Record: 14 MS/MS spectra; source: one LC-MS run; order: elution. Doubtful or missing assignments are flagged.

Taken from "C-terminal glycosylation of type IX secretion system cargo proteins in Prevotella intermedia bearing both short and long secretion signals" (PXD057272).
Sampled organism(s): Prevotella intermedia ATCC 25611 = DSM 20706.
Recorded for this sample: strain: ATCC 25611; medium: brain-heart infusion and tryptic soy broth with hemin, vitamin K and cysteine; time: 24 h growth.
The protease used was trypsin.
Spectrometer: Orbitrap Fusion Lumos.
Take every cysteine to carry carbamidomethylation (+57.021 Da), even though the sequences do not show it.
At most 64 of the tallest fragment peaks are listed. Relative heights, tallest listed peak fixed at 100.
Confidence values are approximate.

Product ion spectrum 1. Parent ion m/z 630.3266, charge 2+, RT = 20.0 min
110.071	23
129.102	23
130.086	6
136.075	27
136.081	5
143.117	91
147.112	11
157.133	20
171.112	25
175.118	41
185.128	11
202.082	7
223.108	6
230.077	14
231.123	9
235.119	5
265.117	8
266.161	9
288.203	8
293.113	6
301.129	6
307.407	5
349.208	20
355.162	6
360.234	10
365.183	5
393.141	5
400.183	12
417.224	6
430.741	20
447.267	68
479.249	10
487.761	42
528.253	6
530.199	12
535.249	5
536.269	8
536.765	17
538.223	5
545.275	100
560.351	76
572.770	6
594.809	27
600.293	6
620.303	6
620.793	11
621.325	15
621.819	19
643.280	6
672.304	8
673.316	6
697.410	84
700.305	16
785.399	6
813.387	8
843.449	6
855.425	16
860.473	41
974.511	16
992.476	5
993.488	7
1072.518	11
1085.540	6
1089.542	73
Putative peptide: AVN[Deamidated]NYHISGKR
Probability: 0.99
Molecular formula: C54H86N18O17 | Calculated mass: 1258.6418 Da | Mass error: -2.5 ppm | Bonds covered: 9 of 10 | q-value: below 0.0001
Labelled peaks: 110.071 (imm(H)); 136.075 (imm(Y)); 143.117 (a(2)+); 171.112 (b(2)+); 175.118 (y(1)+); 202.082 (int(N[Deamidated]N-CO)); 230.077 (int(N[Deamidated]N)); 301.129 (int(YH)); 349.208 (y(6)++); 360.234 (y(3)+); 393.141 (int(N[Deamidated]NY)); 400.183 (b(4)+); 430.741 (y(7)++); 447.267 (y(4)+); 479.249 (y(8)-NH3++); 487.761 (y(8)++); 528.253 (int(NYHI)); 530.199 (int(N[Deamidated]NYH)); 536.269 (y(9)-H2O++); 536.765 (y(9)-NH3++); 545.275 (y(9)++); 560.351 (y(5)+); 594.809 (y(10)++); 621.325 (p-H2O++); 621.819 (p-NH3++); 672.304 (a(6)+); 697.410 (y(6)+); 700.305 (b(6)+); 813.387 (b(7)+); 843.449 (y(7)-NH3+); 860.473 (y(7)+); 974.511 (y(8)+); 1072.518 (y(9)-NH3+); 1085.540 (b(10)+); 1089.542 (y(9)+)

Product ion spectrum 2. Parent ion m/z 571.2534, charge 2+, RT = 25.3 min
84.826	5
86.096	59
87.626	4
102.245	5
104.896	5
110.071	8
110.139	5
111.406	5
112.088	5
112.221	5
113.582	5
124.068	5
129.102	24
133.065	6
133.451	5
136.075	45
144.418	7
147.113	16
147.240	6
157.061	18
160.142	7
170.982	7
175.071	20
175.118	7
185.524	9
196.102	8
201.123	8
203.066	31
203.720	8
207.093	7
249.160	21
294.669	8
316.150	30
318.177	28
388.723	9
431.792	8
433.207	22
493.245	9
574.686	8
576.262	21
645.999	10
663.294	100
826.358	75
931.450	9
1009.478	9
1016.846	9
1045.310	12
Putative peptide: SDLYSE[Methyl]DNGK
Probability: 0.90
Molecular formula: C47H72N12O21 | Calculated mass: 1140.4935 Da | Mass error: -1.1 ppm | Bonds covered: 7 of 9 | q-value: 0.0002
Labelled peaks: 86.096 (imm(L/I)); 129.102 (y(1)-H2O+); 136.075 (imm(Y)); 147.113 (y(1)+); 175.071 (a(2)+); 203.066 (b(2)+); 316.150 (b(3)+); 318.177 (y(3)+); 433.207 (y(4)+); 576.262 (y(5)+); 663.294 (y(6)+); 826.358 (y(7)+)

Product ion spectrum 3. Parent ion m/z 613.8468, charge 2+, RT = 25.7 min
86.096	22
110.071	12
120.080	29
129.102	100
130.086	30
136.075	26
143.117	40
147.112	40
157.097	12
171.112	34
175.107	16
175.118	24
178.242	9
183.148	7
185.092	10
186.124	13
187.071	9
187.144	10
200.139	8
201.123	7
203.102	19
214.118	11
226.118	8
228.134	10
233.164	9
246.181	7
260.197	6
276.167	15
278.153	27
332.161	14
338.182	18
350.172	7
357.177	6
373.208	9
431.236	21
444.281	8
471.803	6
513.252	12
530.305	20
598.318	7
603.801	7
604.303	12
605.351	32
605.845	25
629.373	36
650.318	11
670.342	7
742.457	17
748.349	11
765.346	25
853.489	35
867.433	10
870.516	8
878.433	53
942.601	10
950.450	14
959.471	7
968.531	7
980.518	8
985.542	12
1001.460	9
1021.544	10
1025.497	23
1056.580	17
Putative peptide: AVADQIVVGAGAR
Probability: 0.75
Labelled peaks: 86.096 (imm(L/I)); 143.117 (a(2)+); 171.112 (b(2)+); 175.118 (y(1)+); 228.134 (int(VGA)); 357.177 (b(4)+); 431.236 (y(5)+); 530.305 (y(6)+); 598.318 (b(6)+); 629.373 (y(7)+); 742.457 (y(8)+); 870.516 (y(9)+); 985.542 (y(10)+); 1056.580 (y(11)+)

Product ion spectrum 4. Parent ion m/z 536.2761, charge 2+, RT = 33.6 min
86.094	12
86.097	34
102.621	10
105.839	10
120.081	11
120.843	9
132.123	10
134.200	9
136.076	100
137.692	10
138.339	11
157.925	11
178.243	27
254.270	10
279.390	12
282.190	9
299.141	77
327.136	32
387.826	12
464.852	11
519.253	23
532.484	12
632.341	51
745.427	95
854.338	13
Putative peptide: YYLINSE[Methyl]R
Probability: 0.40
Labelled peaks: 86.097 (imm(L/I)); 136.076 (imm(Y)); 299.141 (a(2)+); 327.136 (b(2)+); 519.253 (y(4)+); 632.341 (y(5)+); 745.427 (y(6)+)

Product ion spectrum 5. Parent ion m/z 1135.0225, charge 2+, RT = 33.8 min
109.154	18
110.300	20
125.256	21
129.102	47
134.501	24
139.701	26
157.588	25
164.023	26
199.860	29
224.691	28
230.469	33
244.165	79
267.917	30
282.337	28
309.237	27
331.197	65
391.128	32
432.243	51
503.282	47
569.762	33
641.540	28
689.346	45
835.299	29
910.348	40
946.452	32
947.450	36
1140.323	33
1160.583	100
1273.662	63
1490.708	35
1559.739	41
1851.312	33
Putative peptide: LSTM[Oxidation]N[Deamidated]ASNCITLEQGEATSPK
Probability: 0.60
Alternatives: LSTM[Oxidation]NASN[Deamidated]CITLEQGEATSPK (prob. 0.20); LSTM[Oxidation]NASNCITLEQGEATSPK at M+1 (prob. 0.10)
Labelled peaks for the first candidate: 129.102 (y(1)-H2O+); 244.165 (y(2)+); 331.197 (y(3)+); 432.243 (y(4)+); 503.282 (y(5)+); 689.346 (y(7)+); 946.452 (y(9)+); 947.450 (y(9)+ M+1); 1160.583 (y(11)+); 1273.662 (y(12)+)

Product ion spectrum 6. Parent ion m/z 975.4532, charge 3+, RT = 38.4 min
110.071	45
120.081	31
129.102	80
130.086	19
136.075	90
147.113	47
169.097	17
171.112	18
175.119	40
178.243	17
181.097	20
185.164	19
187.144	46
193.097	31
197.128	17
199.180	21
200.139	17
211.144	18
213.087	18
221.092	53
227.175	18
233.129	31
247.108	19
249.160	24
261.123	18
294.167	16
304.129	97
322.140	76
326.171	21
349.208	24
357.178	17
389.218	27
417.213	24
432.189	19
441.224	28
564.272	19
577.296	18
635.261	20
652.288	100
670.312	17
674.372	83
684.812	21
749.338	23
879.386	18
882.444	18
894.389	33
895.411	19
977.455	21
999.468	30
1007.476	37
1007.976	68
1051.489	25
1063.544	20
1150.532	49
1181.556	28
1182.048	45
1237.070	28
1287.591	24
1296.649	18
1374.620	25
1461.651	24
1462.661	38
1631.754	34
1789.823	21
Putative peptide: GYTIQPYSPGAGTGLSSHE[Methyl]LNQPGCYR
Probability: 0.90
Molecular formula: C127H190N36O42S | Calculated mass: 2923.3559 Da | Mass error: -6.2 ppm | Bonds covered: 15 of 26 | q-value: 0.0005
Labelled peaks: 110.071 (imm(H)); 136.075 (imm(Y)); 171.112 (int(GL)); 175.119 (y(1)+); 193.097 (a(2)+); 221.092 (b(2)+); 233.129 (int(PY-CO)); 261.123 (int(PY)); 304.129 (b(3)-H2O+); 322.140 (b(3)+); 417.213 (b(4)-H2O+); 635.261 (y(5)-NH3+); 652.288 (y(5)+); 894.389 (y(7)+); 895.411 (y(16)++); 999.468 (y(19)-NH3++); 1007.476 (b(9)+); 1007.976 (y(19)++); 1051.489 (y(20)++); 1150.532 (y(9)+); 1181.556 (y(22)++); 1182.048 (y(22)++ M+1); 1237.070 (y(23)-NH3++); 1287.591 (y(10)+); 1374.620 (y(11)+); 1461.651 (y(12)+); 1462.661 (y(12)+ M+1); 1631.754 (y(14)+); 1789.823 (y(16)+)

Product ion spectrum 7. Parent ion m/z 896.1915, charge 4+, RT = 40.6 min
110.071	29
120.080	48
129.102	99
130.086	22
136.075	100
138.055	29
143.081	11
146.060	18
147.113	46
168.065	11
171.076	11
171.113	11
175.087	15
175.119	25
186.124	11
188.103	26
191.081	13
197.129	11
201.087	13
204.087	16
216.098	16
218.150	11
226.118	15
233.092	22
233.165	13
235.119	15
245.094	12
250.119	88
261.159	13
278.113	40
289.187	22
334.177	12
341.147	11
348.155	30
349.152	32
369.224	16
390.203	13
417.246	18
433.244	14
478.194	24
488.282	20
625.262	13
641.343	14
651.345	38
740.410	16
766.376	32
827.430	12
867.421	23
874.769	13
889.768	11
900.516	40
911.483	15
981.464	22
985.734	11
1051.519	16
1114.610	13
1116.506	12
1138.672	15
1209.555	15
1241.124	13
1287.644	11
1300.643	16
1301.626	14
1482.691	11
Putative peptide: NYAEFIVSGKFFGKPHYLTATGGNNTDYAQAAK at M+1
Probability: 0.99
Molecular formula: C164H238N42O49 | Calculated mass: 3579.7423 Da | Bonds covered: 16 of 32 | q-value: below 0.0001
Labelled peaks: 110.071 (imm(H)); 120.080 (imm(F)); 129.102 (y(1)-H2O+); 130.086 (y(1)-NH3+); 136.075 (imm(Y)); 143.081 (int(AA)); 147.113 (y(1)+); 186.124 (int(GK)); 188.103 (int(NT-CO)); 201.087 (int(AE)); 216.098 (int(NT)); 218.150 (y(2)+); 233.165 (int(FI-CO)); 235.119 (int(PH)); 250.119 (a(2)+); 261.159 (int(FI)); 278.113 (b(2)+); 289.187 (y(3)+); 348.155 (int(AEF)); 349.152 (b(3)+); 390.203 (int(EFI)); 417.246 (y(4)+); 478.194 (b(4)+); 488.282 (y(5)+); 625.262 (b(5)+); 651.345 (y(6)+); 766.376 (y(7)+); 867.421 (y(8)+); 981.464 (b(9)+); 1209.555 (y(12)+); 1300.643 (b(24)++); 1482.691 (y(15)+)

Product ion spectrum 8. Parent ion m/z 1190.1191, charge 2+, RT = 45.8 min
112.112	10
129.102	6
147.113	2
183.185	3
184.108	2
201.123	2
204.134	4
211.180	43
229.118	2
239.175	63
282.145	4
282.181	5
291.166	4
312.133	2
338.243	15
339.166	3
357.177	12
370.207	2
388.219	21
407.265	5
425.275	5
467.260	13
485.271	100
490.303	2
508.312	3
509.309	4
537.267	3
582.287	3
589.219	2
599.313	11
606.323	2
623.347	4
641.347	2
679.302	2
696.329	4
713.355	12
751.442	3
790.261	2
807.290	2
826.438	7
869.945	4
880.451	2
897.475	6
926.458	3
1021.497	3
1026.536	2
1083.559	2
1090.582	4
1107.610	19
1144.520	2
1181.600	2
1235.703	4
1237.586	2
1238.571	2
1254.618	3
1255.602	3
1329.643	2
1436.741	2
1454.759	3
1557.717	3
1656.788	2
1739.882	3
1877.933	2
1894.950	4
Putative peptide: no confident match

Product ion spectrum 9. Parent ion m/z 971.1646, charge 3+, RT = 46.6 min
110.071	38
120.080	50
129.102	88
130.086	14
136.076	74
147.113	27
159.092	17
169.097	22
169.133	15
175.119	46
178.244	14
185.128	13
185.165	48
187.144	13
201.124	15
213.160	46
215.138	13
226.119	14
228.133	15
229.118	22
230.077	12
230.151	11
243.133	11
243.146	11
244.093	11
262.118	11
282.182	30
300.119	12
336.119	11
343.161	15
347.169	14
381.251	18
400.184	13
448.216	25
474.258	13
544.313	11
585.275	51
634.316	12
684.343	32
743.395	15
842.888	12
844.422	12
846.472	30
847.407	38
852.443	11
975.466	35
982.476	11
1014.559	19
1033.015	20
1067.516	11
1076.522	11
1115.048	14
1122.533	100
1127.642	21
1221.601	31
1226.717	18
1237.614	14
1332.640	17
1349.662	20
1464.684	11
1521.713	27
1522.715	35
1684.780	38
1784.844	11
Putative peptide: VIIDNKYPALVYGDQVFQYVHTGDR at M+1
Probability: 0.99
Molecular formula: C134H200N34O39 | Calculated mass: 2909.4712 Da | Bonds covered: 17 of 24 | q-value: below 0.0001
Labelled peaks: 110.071 (imm(H)); 120.080 (imm(F)); 136.076 (imm(Y)); 169.097 (int(PA)); 175.119 (y(1)+); 185.128 (int(AL)); 185.165 (a(2)+); 201.124 (int(ID-CO)); 213.160 (b(2)+); 228.133 (int(QV)); 229.118 (int(ID)); 230.077 (int(DN)); 243.146 (int(NK)); 244.093 (int(DQ)); 282.182 (int(PAL)); 336.119 (int(YGD)); 343.161 (int(IDN)); 347.169 (y(3)+); 381.251 (int(PALV)); 400.184 (int(GDQV)); 448.216 (y(4)+); 544.313 (int(PALVY)); 585.275 (y(5)+); 684.343 (y(6)+); 842.888 (y(14)++); 846.472 (b(7)+); 847.407 (y(7)+); 975.466 (y(8)+); 1014.559 (b(9)+); 1033.015 (y(18)++); 1122.533 (y(9)+); 1127.642 (b(10)+); 1221.601 (y(10)+); 1226.717 (b(11)+); 1332.640 (y(11)-NH3+); 1349.662 (y(11)+); 1464.684 (y(12)+); 1521.713 (y(13)+); 1522.715 (y(13)+ M+1); 1684.780 (y(14)+)

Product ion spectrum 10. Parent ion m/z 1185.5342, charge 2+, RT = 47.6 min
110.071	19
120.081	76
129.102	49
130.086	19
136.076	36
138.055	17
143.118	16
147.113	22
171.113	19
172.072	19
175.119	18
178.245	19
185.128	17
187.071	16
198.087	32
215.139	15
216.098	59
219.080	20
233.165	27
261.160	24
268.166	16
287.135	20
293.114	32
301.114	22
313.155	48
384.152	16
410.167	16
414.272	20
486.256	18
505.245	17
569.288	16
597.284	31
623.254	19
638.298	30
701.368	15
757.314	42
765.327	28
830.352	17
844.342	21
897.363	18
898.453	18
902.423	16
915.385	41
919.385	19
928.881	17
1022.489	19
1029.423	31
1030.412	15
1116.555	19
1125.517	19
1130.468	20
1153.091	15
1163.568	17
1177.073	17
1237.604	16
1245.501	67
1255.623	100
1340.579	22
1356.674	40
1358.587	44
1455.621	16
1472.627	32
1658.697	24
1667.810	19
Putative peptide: GIASMHCSANTDLNGENTAIFF
Probability: 0.90
Molecular formula: C100H152N28O35S2 | Calculated mass: 2369.0416 Da | Mass error: +5.2 ppm | Bonds covered: 13 of 21 | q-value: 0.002
Labelled peaks: 110.071 (imm(H)); 120.081 (imm(F)); 143.118 (a(2)+); 171.113 (b(2)+); 287.135 (int(ANT)); 301.114 (int(NGE)); 313.155 (y(2)+); 569.288 (a(6)+); 597.284 (b(6)+); 623.254 (b(12)++); 757.314 (b(7)+); 765.327 (b(15)++); 844.342 (b(8)+); 897.363 (b(9)-H2O+); 915.385 (b(9)+); 928.881 (b(18)-NH3++); 1029.423 (b(10)+); 1130.468 (b(11)+); 1245.501 (b(12)+); 1340.579 (b(13)-H2O+); 1358.587 (b(13)+); 1472.627 (b(14)+); 1658.697 (b(16)+)

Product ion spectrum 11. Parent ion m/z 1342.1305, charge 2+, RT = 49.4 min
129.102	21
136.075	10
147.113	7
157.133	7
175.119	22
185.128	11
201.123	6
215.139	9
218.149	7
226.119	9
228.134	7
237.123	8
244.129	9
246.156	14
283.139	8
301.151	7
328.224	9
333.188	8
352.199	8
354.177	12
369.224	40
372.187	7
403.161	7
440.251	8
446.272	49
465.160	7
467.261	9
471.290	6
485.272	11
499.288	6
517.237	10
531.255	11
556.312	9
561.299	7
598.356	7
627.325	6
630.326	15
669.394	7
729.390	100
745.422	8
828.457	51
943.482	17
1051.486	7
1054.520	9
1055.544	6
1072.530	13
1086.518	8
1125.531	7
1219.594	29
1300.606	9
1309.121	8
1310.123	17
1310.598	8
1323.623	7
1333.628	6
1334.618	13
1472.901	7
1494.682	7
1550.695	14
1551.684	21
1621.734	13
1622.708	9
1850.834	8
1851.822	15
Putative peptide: LALSGGVAYTQAGCN[Deamidated]FEDVPADLSAR
Probability: 0.55
Alternatives: LALSGGVAYTQ[Deamidated]AGCNFEDVPADLSAR (prob. 0.35)
Labelled peaks for the first candidate: 136.075 (imm(Y)); 157.133 (a(2)+); 175.119 (y(1)+); 185.128 (b(2)+); 201.123 (int(LS)); 228.134 (int(GVA)); 246.156 (y(2)+); 283.139 (int(TQA-H2O)); 301.151 (int(TQA)); 333.188 (y(3)+); 446.272 (y(4)+); 471.290 (a(6)+); 499.288 (b(6)+); 561.299 (y(5)+); 598.356 (b(7)+); 669.394 (b(8)+); 729.390 (y(7)+); 828.457 (y(8)+); 943.482 (y(9)+); 1054.520 (y(10)-H2O+); 1072.530 (y(10)+); 1219.594 (y(11)+); 1333.628 (p-NH3++); 1334.618 (y(12)+); 1551.684 (y(14)+); 1622.708 (y(15)+); 1851.822 (y(17)+)

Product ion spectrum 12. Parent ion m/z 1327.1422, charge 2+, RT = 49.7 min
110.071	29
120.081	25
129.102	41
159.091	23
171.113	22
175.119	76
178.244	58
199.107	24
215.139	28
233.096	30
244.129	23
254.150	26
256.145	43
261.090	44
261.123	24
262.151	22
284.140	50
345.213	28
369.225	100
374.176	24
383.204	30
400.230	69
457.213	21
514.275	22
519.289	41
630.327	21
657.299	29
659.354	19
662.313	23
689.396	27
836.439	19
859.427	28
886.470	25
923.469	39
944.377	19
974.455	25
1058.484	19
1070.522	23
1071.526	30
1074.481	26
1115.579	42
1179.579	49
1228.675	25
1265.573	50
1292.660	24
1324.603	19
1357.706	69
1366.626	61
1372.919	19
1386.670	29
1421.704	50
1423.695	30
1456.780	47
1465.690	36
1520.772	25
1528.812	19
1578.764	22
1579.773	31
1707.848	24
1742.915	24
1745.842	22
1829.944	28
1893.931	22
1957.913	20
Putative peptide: EMITPWSTNAVEITQNM[Oxidation]GISGISR at M+2
Probability: 0.95
Molecular formula: C112H183N31O39S2 | Calculated mass: 2650.2731 Da | Bonds covered: 11 of 23 | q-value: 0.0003
Labelled peaks: 159.091 (imm(W)); 175.119 (y(1)+); 233.096 (a(2)+); 261.090 (b(2)+); 262.151 (y(2)+); 374.176 (b(3)+); 457.213 (b(4)-H2O+); 519.289 (y(5)+); 657.299 (int(PWSTNA)); 689.396 (y(7)+); 886.470 (y(9)-CH4SO+); 1115.579 (y(11)-CH4SO+); 1179.579 (y(11)+); 1292.660 (y(12)+); 1357.706 (y(13)-CH4SO+); 1421.704 (y(13)+); 1456.780 (y(14)-CH4SO+); 1520.772 (y(14)+); 1829.944 (y(18)-CH4SO+); 1893.931 (y(18)+)

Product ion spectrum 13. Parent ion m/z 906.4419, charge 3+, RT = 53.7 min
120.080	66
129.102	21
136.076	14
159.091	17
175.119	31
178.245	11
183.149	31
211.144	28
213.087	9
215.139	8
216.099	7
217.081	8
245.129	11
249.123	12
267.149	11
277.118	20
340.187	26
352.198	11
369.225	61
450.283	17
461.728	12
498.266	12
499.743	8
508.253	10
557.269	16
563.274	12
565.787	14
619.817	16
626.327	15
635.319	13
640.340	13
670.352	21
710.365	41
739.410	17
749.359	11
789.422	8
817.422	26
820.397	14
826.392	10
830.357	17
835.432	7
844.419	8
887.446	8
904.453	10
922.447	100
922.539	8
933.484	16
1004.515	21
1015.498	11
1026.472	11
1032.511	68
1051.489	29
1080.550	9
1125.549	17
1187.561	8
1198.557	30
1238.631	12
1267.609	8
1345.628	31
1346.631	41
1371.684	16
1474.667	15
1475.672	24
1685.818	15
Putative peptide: GDRLDLFSQPLEFFEPDMEKFR at M+1
Probability: 0.99
Molecular formula: C124H182N30O37S | Calculated mass: 2715.3003 Da | Bonds covered: 13 of 21 | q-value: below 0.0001
Labelled peaks: 120.080 (imm(F)); 175.119 (y(1)+); 183.149 (int(PL-CO)); 211.144 (int(PL)); 213.087 (int(PD)); 216.099 (int(SQ)); 249.123 (int(EF-CO)); 277.118 (int(EF)); 340.187 (int(PLE)); 450.283 (y(3)+); 461.728 (y(7)++); 557.269 (b(5)+); 670.352 (b(6)+); 710.365 (y(5)+); 789.422 (a(7)+); 817.422 (b(7)+); 904.453 (b(8)+); 922.447 (y(7)+); 1004.515 (a(9)+); 1032.511 (b(9)+); 1051.489 (y(8)+); 1198.557 (y(9)+); 1345.628 (y(10)+); 1346.631 (y(10)+ M+1); 1371.684 (b(12)+); 1474.667 (y(11)+); 1475.672 (y(11)+ M+1)

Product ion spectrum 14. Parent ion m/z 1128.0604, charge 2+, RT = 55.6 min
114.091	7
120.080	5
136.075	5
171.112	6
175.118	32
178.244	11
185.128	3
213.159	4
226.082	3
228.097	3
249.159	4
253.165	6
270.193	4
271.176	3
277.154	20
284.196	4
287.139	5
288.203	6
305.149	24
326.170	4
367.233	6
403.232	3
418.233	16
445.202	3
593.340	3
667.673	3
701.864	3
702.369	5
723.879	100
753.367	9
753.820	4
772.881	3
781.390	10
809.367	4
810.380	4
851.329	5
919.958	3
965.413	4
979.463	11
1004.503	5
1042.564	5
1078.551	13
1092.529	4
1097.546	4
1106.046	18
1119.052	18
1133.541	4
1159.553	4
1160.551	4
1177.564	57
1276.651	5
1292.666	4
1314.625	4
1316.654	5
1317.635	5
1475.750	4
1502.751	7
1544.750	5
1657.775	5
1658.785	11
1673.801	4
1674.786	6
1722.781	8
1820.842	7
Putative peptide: [Acetyl]-VYLFEDLRPTPECSFAIR
Probability: 0.90
Molecular formula: C103H155N25O30S | Calculated mass: 2254.1092 Da | Mass error: -1.3 ppm | Bonds covered: 10 of 17 | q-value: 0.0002
Labelled peaks: 114.091 (a(1)+); 120.080 (imm(F)); 136.075 (imm(Y)); 175.118 (y(1)+); 185.128 (int(AI)); 270.193 (y(2)-H2O+); 271.176 (y(2)-NH3+); 277.154 (a(2)+); 287.139 (b(2)-H2O+); 288.203 (y(2)+); 305.149 (b(2)+); 418.233 (b(3)+); 593.340 (y(5)+); 723.879 (y(12)++); 753.367 (y(6)+); 772.881 (y(13)-NH3++); 781.390 (y(13)++); 809.367 (b(6)+); 979.463 (y(8)+); 1078.551 (b(8)+); 1119.052 (p-H2O++); 1159.553 (y(10)-H2O+); 1160.551 (y(10)-H2O+ M+1); 1177.564 (y(10)+); 1276.651 (b(10)+); 1502.751 (b(12)+); 1544.750 (y(13)-NH3+); 1673.801 (y(14)-NH3+); 1820.842 (y(15)-NH3+)